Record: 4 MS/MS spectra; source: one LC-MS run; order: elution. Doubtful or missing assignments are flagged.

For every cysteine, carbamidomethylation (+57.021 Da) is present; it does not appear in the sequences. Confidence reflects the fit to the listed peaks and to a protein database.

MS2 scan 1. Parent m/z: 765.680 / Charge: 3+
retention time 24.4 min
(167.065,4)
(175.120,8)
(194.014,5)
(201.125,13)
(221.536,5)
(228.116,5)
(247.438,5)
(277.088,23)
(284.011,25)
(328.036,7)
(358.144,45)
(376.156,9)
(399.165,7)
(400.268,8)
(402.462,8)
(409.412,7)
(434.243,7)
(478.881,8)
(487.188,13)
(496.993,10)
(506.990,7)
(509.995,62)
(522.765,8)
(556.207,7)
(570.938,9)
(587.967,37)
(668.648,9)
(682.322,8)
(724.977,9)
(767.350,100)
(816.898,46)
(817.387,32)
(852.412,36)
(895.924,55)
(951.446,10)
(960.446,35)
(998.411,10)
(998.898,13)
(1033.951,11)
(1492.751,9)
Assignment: EVM[Oxidation]ESAVGNSSGSGQNEESPRK, probability 90%
Cleavages seen: 8 of 21
Fragment assignments: 201.125 = a2, 277.088 = internal M[Oxidation]E, 358.144 = b3-H2O, 376.156 = b3, 400.268 = y3, 487.188 = b4-H2O, 522.765 = y9++, 767.350 = y15++, 816.898 = y16++, 852.412 = y17++, 895.924 = y18++, 951.446 = y19-H2O++, 960.446 = y19++, 1033.951 = y20++

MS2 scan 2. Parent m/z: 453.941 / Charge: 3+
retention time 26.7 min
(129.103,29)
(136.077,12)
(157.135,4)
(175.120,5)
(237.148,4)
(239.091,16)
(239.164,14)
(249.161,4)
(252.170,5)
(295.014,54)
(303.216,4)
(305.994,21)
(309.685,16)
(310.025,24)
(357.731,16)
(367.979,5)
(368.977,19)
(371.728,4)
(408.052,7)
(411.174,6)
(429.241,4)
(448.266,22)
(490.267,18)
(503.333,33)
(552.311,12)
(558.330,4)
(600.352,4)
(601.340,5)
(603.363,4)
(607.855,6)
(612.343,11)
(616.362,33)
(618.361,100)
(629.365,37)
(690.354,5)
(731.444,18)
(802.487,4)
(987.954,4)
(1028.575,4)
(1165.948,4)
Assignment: KKATEAIDSLRK, probability 99%
Cleavages seen: 7 of 11
Fragment assignments: 129.103 = b2++, 252.170 = y4++, 303.216 = y2, 309.685 = y5++, 371.728 = b7++, 429.241 = b8++, 448.266 = precursor-NH3+++, 503.333 = y4, 552.311 = y10++, 558.330 = b5, 600.352 = y5-H2O, 601.340 = y5-NH3, 612.343 = b6-NH3, 616.362 = y11++, 618.361 = y5, 629.365 = b6, 731.444 = y6, 802.487 = y7

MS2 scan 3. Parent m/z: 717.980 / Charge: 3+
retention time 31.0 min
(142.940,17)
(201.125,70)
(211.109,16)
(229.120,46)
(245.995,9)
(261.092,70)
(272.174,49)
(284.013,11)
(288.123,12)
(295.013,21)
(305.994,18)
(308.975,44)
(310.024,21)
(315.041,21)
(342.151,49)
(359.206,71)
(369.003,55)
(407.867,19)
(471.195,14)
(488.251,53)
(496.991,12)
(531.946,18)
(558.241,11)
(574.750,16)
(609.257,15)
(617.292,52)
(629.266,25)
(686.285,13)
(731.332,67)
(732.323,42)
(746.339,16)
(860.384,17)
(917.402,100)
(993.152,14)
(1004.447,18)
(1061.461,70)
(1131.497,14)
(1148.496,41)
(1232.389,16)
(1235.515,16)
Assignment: EVMESAVGNSSGSGQN[Deamidated]EESPR, probability 75%; else EVMESAVGNSSGSGQ[Deamidated]NEESPR, probability 25%
Positional isomers that this scan does not fully resolve.
Fragment assignments under the best match: 201.125 = a2, 211.109 = b2-H2O, 229.120 = b2, 261.092 = internal ME, 272.174 = y2, 288.123 = internal ESA, 342.151 = b3-H2O, 359.206 = y3, 471.195 = b4-H2O, 488.251 = y4, 574.750 = y11++, 609.257 = y12-H2O++, 617.292 = y5, 629.266 = b6-H2O, 732.323 = y6, 746.339 = b7, 860.384 = y7, 917.402 = b9, 1004.447 = b10, 1061.461 = y10, 1148.496 = b12, 1235.515 = b13

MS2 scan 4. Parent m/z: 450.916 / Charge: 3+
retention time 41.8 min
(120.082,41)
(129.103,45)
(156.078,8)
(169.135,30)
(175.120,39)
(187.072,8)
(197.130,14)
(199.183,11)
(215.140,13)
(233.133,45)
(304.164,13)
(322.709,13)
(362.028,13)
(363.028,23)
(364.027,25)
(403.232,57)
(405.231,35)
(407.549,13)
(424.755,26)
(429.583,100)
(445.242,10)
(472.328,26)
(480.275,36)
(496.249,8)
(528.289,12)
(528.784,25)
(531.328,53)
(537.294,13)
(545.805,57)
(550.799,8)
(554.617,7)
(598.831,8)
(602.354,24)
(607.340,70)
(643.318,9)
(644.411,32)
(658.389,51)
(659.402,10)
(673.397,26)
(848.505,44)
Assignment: M[Oxidation]LNQGFLKVER, probability 99%
Cleavages seen: 8 of 10
Fragment assignments: 120.082 = imm F, 175.120 = y1, 197.130 = b2-CH4SO, 233.133 = a2, 304.164 = y2, 322.709 = y5++, 403.232 = y3, 424.755 = y7++, 429.583 = precursor-CH4SO+++, 445.242 = precursor-NH3+++, 480.275 = y8-NH3++, 531.328 = y4, 537.294 = y9-NH3++, 545.805 = y9++, 602.354 = y10++, 644.411 = y5, 848.505 = y7

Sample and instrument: The specimen is from Homo sapiens. Proteolysis: trypsin. How were the ions fragmented? By HCD.